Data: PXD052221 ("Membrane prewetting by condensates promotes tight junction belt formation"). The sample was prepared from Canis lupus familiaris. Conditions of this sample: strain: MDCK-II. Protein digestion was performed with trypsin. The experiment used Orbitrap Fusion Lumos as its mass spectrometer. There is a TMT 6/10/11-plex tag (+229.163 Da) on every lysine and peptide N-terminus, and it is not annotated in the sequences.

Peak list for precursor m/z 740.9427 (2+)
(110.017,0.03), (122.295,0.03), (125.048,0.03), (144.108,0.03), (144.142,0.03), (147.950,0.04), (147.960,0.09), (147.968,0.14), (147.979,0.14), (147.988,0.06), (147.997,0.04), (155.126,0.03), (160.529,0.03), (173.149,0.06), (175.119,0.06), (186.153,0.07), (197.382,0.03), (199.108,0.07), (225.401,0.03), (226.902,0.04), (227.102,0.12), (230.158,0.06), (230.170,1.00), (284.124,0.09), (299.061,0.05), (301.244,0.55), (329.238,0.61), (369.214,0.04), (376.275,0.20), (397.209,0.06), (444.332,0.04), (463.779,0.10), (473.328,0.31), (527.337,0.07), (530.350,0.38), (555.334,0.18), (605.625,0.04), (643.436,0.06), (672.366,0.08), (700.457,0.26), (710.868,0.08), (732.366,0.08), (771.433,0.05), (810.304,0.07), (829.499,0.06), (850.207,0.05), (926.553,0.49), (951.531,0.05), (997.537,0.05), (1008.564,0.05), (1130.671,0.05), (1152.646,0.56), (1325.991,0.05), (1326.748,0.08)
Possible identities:
1. VPEPEGLGPK (99%)
Modified residues: only the fixed ones
Molecular formula: C62[13C]8H115N13[15N]2O19
Calculated monoisotopic mass: 1479.8703 Da
Intensity explained: 74%
Cleavages seen: 8 of 9
Protein: Plectin (PLEC, A0A8I3MZG2)
Protein positions: 123-132
Taxon: Canis lupus
Neutral mass: 1479.871 Da
Stretches of unproven order: P2-E3
Ions assigned:
(110.017,0.03) = n/a, (122.295,0.03) = n/a, (125.048,0.03) = n/a, (144.108,0.03) = n/a, (144.142,0.03) = n/a, (147.950,0.04) = n/a, (147.960,0.09) = n/a, (147.968,0.14) = n/a, (147.979,0.14) = n/a, (147.988,0.06) = n/a, (147.997,0.04) = n/a, (155.126,0.03) = n/a, (160.529,0.03) = n/a, (173.149,0.06) = n/a, (175.119,0.06) = n/a, (186.153,0.07) = n/a, (197.382,0.03) = n/a, (199.108,0.07) = internal PE-CO, (225.401,0.03) = n/a, (226.902,0.04) = n/a, (227.102,0.12) = internal PE, (230.158,0.06) = n/a, (230.170,1.00) = intact tag, (284.124,0.09) = internal PEG, (299.061,0.05) = n/a, (301.244,0.55) = a1, (329.238,0.61) = b1, (369.214,0.04) = n/a, (376.275,0.20) = y1, (397.209,0.06) = internal PEGL, (444.332,0.04) = n/a, (463.779,0.10) = y7 2+, (473.328,0.31) = y2, (527.337,0.07) = a3, (530.350,0.38) = y3, (555.334,0.18) = b3, (605.625,0.04) = n/a, (643.436,0.06) = y4, (672.366,0.08) = n/a, (700.457,0.26) = y5, (710.868,0.08) = n/a, (732.366,0.08) = n/a, (771.433,0.05) = n/a, (810.304,0.07) = n/a, (829.499,0.06) = y6, (850.207,0.05) = n/a, (926.553,0.49) = y7, (951.531,0.05) = b7, (997.537,0.05) = n/a, (1008.564,0.05) = b8, (1130.671,0.05) = n/a, (1152.646,0.56) = y9, (1325.991,0.05) = n/a, (1326.748,0.08) = n/a